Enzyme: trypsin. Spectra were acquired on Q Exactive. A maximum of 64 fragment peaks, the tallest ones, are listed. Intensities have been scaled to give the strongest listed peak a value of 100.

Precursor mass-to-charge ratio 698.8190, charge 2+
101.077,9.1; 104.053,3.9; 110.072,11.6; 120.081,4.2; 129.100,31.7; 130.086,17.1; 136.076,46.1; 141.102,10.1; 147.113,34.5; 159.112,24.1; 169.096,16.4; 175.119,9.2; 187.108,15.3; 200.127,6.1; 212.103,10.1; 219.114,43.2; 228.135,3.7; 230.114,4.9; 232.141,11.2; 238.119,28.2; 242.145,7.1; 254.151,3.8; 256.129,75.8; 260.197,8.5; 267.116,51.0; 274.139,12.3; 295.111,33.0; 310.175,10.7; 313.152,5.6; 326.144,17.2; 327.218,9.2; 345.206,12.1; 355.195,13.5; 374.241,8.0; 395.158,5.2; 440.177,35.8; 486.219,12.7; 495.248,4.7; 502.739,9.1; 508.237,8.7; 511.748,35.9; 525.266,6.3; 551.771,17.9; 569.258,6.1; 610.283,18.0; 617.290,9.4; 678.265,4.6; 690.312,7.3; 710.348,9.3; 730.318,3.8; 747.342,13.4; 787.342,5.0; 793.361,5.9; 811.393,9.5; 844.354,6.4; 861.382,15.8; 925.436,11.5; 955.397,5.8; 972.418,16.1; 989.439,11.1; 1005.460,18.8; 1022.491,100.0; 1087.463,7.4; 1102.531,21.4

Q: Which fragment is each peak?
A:
* 104.053 = M immonium
* 110.072 = H immonium
* 130.086 = y1-17
* 136.076 = Y immonium
* 147.113 = y1
* 267.116 = a2
* 295.111 = b2
* 310.175 = y2
* 486.219 = y8-18(2+)
* 551.771 = y9(2+)
* 610.283 = y5
* 617.290 = y10(2+)
* 690.312 = prec-17(2+)
* 730.318 = y6-17
* 747.342 = y6
* 787.342 = b6
* 844.354 = y7-17
* 861.382 = y7
* 955.397 = b8-18
* 972.418 = y8-17
* 989.439 = y8
* 1087.463 = b9
* 1102.531 = y9

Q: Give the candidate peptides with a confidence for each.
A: YMIQNHGENYK 99%

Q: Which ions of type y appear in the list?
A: y1, y2, y5, y6, y7, y8, y9 and y10.

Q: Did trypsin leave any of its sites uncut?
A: None were missed.

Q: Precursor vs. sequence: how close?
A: We calculate m/z 698.8193, so the error is -0.5 ppm.